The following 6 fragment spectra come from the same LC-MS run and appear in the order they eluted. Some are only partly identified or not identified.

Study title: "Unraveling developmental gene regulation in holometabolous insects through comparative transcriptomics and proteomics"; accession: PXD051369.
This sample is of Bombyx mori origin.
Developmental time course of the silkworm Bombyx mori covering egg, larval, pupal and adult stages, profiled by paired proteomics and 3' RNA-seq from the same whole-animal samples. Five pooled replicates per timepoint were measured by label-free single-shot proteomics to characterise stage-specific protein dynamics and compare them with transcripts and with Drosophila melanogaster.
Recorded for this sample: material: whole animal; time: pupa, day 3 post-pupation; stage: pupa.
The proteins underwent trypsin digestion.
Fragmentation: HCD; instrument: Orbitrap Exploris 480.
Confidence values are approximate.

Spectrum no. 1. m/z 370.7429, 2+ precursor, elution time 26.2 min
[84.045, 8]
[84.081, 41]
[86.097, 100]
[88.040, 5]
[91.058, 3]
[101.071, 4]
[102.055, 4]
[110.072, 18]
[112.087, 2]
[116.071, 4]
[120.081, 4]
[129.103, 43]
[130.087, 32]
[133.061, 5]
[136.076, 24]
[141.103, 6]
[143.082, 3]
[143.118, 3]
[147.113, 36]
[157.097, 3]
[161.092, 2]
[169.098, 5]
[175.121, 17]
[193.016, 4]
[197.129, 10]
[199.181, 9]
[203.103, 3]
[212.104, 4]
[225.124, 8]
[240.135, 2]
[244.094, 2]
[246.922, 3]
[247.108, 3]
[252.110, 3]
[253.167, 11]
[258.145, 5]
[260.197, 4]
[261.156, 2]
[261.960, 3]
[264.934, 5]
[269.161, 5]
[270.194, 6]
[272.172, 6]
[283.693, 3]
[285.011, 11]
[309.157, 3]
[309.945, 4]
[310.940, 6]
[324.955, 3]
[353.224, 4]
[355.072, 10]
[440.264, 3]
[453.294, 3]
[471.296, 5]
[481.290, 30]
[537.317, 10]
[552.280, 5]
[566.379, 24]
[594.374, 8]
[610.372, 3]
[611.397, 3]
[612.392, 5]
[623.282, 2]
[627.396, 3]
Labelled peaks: none made
Top hit: unknown

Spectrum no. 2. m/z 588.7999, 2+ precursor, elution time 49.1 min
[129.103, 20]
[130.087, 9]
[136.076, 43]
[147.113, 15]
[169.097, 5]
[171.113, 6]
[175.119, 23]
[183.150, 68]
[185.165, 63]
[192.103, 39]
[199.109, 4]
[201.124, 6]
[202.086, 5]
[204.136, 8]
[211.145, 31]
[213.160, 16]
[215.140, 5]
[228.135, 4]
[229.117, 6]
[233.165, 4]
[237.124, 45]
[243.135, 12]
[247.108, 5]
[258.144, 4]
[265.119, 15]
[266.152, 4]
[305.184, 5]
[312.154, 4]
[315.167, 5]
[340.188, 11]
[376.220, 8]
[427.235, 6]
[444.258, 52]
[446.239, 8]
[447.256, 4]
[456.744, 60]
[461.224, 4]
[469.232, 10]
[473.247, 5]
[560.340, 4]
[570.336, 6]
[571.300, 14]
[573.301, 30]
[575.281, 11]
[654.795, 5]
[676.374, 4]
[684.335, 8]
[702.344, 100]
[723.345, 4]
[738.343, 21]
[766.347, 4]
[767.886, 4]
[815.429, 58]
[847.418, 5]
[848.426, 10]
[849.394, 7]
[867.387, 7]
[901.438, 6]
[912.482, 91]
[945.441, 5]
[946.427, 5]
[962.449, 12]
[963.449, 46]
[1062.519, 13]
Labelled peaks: y1 +R (175.119); y4 +PAT (444.258); y5 +E (573.301); y6 +E (702.344); y7 +L (815.429); y8 +P (912.482); y8^2 (456.744); b2 +YT (265.119); b8 (901.438); y4-17 (427.235); y6-18 (684.335); b2-18 (247.108); a2 (237.124); int PA (169.097); int TP-28 (171.113); int PL-28 (183.150); int TP (199.109); int PL (211.145); int LE-28 (215.140); int LE (243.135); int PLE (340.188); int PLEE (469.232); imm Y (136.076)
Top hit: YTPLEEPATR
Certainty: very high, 99%
Mass error: +2.5 ppm; Cleavages seen: 7 of 9; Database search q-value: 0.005

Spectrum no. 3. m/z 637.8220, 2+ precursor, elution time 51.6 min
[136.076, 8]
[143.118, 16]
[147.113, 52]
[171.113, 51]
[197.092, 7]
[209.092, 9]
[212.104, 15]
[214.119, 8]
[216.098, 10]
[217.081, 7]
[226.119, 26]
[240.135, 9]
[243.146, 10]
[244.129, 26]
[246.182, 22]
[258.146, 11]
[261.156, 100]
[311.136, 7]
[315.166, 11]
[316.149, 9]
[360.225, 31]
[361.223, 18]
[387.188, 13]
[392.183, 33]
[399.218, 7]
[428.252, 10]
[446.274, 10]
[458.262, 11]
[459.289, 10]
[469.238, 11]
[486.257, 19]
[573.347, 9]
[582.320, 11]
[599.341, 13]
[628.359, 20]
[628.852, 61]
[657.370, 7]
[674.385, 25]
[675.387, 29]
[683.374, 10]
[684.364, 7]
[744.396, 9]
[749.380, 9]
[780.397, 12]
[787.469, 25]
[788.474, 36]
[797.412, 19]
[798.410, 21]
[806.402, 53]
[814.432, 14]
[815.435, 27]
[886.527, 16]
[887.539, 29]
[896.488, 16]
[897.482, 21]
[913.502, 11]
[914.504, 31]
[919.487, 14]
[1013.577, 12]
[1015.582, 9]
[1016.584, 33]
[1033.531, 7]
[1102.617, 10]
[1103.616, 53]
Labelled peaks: y4 (446.274); y7 +STD (749.380); y8 +G (806.402); y9 +L (919.487); y10 +N (1033.531); b5 (469.238); a3 (214.119)
Top hit: SGPNLGSTDLGTR
Certainty: high, 90%
Mass error: +2.5 ppm; Cleavages seen: 5 of 12; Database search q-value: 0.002

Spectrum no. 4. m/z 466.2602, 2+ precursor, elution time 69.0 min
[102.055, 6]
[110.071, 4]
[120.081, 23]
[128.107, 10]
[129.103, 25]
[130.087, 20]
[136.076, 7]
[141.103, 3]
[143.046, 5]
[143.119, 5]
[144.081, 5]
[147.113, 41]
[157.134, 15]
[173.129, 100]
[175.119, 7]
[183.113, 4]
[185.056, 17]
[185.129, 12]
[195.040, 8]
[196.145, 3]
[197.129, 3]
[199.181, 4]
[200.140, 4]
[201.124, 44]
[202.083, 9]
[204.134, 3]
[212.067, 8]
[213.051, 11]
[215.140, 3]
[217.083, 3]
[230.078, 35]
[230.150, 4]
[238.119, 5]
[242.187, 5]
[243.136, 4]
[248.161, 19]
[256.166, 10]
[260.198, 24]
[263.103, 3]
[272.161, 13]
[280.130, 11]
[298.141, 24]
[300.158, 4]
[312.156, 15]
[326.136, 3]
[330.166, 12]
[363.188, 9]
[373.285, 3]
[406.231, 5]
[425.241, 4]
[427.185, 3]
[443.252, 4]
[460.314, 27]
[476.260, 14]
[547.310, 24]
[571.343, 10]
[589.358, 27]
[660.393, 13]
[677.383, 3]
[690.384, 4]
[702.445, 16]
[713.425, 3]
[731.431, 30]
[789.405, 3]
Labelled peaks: y1 +K (147.113); y2 +I (260.198); y3 +I (373.285); y4 +S (460.314); y5 +E (589.358); y6 +I (702.445); b2 +DN (230.078); y1-18 (129.103); y1-17 (130.087); y2-18 (242.187); y5-18 (571.343); b2-18 (212.067); b2-17 (213.051); b3-17 (326.136); a2 (202.083); int IES-18 (312.156); int IES (330.166); int IESI (443.252); imm E (102.055)
Top hit: DNIESIIK
Certainty: very high, 99%
Mass error: +3.9 ppm; Cleavages seen: 6 of 7; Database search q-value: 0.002

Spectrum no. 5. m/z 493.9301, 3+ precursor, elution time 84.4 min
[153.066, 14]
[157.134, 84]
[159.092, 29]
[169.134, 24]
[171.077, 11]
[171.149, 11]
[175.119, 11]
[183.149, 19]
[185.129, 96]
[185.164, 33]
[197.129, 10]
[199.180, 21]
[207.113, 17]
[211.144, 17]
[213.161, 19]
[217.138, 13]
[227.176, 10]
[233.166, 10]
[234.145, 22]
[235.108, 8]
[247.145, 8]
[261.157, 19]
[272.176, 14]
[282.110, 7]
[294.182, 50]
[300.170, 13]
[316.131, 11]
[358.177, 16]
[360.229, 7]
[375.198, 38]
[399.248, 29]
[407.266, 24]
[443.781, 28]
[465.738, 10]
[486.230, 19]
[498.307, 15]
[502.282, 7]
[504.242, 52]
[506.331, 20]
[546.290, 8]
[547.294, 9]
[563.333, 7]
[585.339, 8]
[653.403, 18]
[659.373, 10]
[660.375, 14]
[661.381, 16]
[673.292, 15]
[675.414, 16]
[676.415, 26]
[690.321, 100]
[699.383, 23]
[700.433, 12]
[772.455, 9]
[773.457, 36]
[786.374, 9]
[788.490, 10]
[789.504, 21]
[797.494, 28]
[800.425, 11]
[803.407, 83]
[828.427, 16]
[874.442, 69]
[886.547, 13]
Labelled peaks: y1 +R (175.119); y2 +P (272.176); y5 +KFN (661.381); b8-17^2 (465.738); a2 (217.138)
Top hit: IMQAFLDKFNPR
Certainty: very low, 25%
Next best: QKERDEANTLFK at M+1 [very low, 5%]

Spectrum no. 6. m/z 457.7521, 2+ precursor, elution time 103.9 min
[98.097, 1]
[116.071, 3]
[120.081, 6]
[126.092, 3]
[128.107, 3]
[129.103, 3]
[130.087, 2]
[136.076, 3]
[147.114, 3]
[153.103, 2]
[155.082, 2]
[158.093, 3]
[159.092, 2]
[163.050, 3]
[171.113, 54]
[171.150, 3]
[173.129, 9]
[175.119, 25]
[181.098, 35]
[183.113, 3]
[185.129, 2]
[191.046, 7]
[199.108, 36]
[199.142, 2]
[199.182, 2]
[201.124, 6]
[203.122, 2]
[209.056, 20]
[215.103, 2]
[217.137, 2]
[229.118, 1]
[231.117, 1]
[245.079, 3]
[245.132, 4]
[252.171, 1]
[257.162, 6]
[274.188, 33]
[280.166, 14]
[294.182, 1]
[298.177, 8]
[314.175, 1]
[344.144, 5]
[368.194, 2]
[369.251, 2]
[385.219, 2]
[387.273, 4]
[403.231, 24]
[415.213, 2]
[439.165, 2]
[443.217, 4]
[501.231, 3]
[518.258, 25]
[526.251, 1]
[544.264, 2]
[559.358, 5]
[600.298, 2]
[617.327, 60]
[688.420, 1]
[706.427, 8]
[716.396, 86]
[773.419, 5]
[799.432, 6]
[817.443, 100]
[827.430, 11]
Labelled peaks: none made
Top hit: no peptide assigned